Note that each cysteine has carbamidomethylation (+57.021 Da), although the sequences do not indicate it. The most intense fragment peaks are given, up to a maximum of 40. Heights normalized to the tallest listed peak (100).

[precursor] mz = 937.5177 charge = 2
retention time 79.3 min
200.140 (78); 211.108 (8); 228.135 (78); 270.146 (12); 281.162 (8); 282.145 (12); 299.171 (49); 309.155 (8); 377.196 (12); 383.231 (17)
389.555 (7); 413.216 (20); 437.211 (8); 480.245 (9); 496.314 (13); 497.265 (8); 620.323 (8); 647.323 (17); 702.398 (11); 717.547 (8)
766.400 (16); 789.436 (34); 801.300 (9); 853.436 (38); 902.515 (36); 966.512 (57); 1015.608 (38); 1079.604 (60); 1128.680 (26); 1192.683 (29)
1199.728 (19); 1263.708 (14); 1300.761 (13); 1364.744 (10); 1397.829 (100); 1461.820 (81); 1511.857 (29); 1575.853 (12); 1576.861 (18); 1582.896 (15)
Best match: NLANPTALLLSSIMM(+15.99)LR
Probability: 55%
Could also be: NLANPTALLLSSIM(+15.99)MLR - 45%
Too few site-determining ions to place the modification firmly.
Protein match: Isocitrate dehydrogenase [NAD] subunit 2, mitochondrial (FUG_LOCUS187906, A0A2H3FRB4) | Location: 319-335
Peaks accounted for (first sequence): 200.140: a2; 211.108: b2-NH3; 228.135: b2; 270.146: PTA internal; 281.162: b3-H2O; 282.145: b3-NH3; 299.171: b3; 383.231: PTAL internal; 413.216: b4; 496.314: PTALL internal; 702.398: y6-CH4SO; 766.400: y6; 789.436: y7-CH4SO; 853.436: y7; 902.515: y8-CH4SO; 966.512: y8; 1079.604: y9; 1128.680: y10-CH4SO; 1192.683: y10; 1199.728: y11-CH4SO; 1263.708: y11; 1300.761: y12-CH4SO; 1364.744: y12; 1397.829: y13-CH4SO; 1461.820: y13; 1511.857: y14-CH4SO; 1575.853: y14; 1576.861: y14 13C; 1582.896: y15-CH4SO

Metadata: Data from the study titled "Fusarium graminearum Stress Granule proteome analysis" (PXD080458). Sample origin: Fusarium graminearum. Conditions of this sample: extract: stress granule-enriched fraction. The digestion used trypsin. Source instrument: Q Exactive.